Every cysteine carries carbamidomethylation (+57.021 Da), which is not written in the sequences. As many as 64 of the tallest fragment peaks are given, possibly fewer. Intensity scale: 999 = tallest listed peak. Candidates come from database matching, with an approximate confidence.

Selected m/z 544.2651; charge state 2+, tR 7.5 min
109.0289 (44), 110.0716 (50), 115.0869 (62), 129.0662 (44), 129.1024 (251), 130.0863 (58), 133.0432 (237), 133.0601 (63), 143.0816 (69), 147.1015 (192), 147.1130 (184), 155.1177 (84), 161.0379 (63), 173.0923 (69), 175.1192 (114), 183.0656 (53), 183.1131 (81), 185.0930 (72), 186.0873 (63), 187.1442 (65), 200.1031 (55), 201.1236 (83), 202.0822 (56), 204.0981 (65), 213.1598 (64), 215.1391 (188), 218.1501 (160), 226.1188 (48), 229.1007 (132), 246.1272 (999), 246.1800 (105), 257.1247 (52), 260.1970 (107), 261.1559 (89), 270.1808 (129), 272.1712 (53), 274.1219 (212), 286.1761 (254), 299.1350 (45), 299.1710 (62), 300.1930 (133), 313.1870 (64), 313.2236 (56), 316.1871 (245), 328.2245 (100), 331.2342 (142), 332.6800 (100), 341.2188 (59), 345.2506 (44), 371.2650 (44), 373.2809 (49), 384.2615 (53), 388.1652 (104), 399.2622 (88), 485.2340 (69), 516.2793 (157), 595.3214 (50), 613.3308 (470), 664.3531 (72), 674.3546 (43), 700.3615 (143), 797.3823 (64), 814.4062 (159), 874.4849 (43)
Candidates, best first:
1) CLNSPPSANK: secure, 99%
Bonds covered: 6 of 9
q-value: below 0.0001
Observed mass: 1086.516 Da
What each peak is: 129.1024 [y1-H2O], 130.0863 [y1-NH3], 133.0432 [a1], 147.1130 [y1], 246.1272 [a2], 261.1559 [y2], 274.1219 [b2], 299.1350 [int NSP], 388.1652 [b3], 516.2793 [y5], 595.3214 [y6-H2O], 613.3308 [y6], 700.3615 [y7], 797.3823 [y8-NH3], 814.4062 [y8]

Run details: The sample derives from Chlamydomonas reinhardtii. Recorded for this sample: strain: 21gr (CC-1690, mt+); genotype: wild type; material: cilia. The sample was digested using trypsin. Fragmentation by HCD; spectra measured on Q Exactive HF.